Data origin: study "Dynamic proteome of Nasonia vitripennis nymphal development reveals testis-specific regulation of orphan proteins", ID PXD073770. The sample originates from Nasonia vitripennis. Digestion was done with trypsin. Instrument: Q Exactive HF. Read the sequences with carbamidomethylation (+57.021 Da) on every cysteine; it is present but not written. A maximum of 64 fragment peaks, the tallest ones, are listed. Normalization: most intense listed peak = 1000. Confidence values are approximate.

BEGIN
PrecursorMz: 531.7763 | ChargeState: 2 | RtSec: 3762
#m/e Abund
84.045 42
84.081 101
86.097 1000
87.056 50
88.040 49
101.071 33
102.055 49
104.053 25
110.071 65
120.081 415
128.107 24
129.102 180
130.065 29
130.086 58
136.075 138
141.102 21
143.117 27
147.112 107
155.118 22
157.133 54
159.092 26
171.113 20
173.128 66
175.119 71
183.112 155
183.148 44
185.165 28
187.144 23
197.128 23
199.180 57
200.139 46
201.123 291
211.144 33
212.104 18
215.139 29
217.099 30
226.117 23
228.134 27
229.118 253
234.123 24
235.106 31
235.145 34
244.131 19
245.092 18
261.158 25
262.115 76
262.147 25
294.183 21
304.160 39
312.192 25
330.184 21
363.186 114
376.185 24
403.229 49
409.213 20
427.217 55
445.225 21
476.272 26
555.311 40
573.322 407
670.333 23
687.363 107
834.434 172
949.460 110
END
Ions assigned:
m/z 86.097: imm L/I
m/z 120.081: imm F
m/z 573.322: y5+
m/z 201.123: a2+
m/z 229.118: b2+
m/z 129.102: y1-H2O+
m/z 834.434: y7+
m/z 363.186: y3+
m/z 949.460: y8+
m/z 687.363: y6+
m/z 147.112: y1+
m/z 84.081: imm K-NH3
m/z 130.086: y1-NH3+
m/z 427.217: int PLTD
m/z 87.056: imm N
m/z 88.040: imm D
m/z 183.148: int PL-CO
m/z 555.311: y5-H2O+
m/z 211.144: int PL
m/z 215.139: int LT
m/z 476.272: y4+
m/z 312.192: int PLT
m/z 376.185: b3+
m/z 197.128: int LT-H2O
m/z 187.144: int LT-CO
m/z 670.333: y6-NH3+
m/z 244.131: y2-H2O+
m/z 212.104: int NP
Ranking:
- LDFNPLTDK, very strong
PTMs: none | Elemental formula: C48H75N11O16 | Monoisotopic mass: 1061.5393 Da | Error: -1.2 ppm | Matched intensity: 72% | Backbone bonds with an ion: 7 of 8 | Precursor neutral mass: 1061.538 Da | Order not shown by the fragments: T7-D8